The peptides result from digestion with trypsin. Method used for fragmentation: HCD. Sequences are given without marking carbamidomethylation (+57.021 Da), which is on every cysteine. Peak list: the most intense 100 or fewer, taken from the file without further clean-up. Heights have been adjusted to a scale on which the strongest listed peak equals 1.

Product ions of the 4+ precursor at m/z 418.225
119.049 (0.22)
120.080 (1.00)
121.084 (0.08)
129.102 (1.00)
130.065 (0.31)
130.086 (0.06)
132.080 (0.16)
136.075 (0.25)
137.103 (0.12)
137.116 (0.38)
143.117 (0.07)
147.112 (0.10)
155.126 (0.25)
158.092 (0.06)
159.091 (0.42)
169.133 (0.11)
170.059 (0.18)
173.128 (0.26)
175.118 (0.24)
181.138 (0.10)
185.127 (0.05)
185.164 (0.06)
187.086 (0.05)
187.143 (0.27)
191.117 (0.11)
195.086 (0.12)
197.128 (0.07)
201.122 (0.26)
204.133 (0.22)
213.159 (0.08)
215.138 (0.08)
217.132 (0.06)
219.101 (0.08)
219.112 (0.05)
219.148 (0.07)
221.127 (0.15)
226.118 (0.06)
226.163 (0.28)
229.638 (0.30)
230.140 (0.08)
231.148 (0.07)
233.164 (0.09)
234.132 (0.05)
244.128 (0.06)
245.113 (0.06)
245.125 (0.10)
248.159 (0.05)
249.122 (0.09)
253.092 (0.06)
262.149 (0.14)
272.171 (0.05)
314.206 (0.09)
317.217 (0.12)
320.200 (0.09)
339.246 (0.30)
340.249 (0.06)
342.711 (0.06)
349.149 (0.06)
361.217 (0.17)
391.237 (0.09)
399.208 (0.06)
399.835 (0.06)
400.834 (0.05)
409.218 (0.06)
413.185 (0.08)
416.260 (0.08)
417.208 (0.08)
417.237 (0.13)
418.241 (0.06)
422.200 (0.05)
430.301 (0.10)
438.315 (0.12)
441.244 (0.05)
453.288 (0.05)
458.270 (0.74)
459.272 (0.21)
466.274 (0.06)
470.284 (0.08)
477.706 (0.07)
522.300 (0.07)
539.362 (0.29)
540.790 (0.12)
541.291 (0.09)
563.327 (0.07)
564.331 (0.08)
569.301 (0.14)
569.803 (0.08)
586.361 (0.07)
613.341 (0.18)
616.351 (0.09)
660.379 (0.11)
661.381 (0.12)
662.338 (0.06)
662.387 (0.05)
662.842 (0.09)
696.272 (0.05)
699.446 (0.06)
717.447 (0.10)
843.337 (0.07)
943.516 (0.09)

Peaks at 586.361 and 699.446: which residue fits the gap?
Gap of 113.085 observed, consistent with residue mass 113.084 for leucine or isoleucine (L/I).

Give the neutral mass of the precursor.
Neutral mass = 4 × (m/z − 1.00728) = 1668.871 Da.

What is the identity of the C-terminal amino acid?
That is arginine (R).

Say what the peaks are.
y1 +R 175.12, y2 +S 262.15, y3 +V 361.22, y4 +P 458.27, y4^2+ 229.64, y5 +K 586.36, y6 +L 699.45, y8 +DE 943.52, y9^2+ +H 540.79, y10^2+ +G 569.30, y11^2+ +W 662.34, y1-NH3 158.09, y2-NH3 245.13, y4-NH3 441.24, y4-NH3^2+ 221.13, b7-NH3^2+ 413.19, b8-NH3^2+ 477.71, Imm-F 120.08, Imm-W 159.09, Imm-F M+1 121.08, y4^2+ M+1 230.14, y4 M+1 459.27, y9^2+ M+1 541.29, y10^2+ M+1 569.80, y11^2+ M+1 662.84

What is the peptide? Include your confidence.
KFAWGHDELKPVSR
Estimated confidence: confident

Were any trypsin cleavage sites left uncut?
Uncut after K1; total 1.

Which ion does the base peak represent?
What appears at m/z 120.080 is Imm-F, namely the immonium ion of phenylalanine.